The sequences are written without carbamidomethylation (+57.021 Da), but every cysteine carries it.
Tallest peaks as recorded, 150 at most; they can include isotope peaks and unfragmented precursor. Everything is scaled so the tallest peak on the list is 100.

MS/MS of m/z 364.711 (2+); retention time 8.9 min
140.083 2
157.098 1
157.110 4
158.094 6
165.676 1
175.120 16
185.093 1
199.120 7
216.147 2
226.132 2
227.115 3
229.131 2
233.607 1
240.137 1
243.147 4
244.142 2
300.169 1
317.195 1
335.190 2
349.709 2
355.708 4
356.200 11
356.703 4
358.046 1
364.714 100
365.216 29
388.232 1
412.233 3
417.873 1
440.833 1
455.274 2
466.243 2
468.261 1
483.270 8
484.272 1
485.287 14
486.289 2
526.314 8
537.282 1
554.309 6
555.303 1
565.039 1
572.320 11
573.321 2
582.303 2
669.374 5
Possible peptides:
* RSPAAAR (prob. 99%)
Modifications: none; Chemical formula: C29H53N13O9; Monoisotopic mass: 727.4089 Da; Intensity explained: 91%; Bond coverage: 6 of 6
Explained peaks: 157.098 internal-SP-28, 157.110 y1-18, 158.094 y1-17, 175.120 y1, 185.093 internal-SP, 216.147 a2, 226.132 b2-18, 227.115 b2-17, 229.131 y2-17, 240.137 internal-PAA, 243.147 y5(2+), 244.142 b2, 300.169 y3-17, 317.195 y3, 355.708 parent-18(2+), 356.200 parent-17(2+), 356.703 parent-17(2+) 13C, 364.714 parent(2+), 365.216 parent(2+) 13C, 388.232 y4, 412.233 b4, 455.274 a5, 466.243 b5-17, 468.261 y5-17, 483.270 b5, 484.272 b5 13C, 485.287 y5, 486.289 y5 13C, 526.314 a6, 537.282 b6-17, 554.309 b6, 572.320 y6, 573.321 y6 13C

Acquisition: The analysed material came from Trichoplusia ni. Conditions of this sample: strain: High Five cells; material: purified recombinant human UBR4/KCMF1/CALM1 complex with copurified insect proteins; extract: HisTrap affinity and size-exclusion purification. Digestion protease: trypsin. Fragmentation was carried out by HCD, with Orbitrap Exploris 480 as the instrument.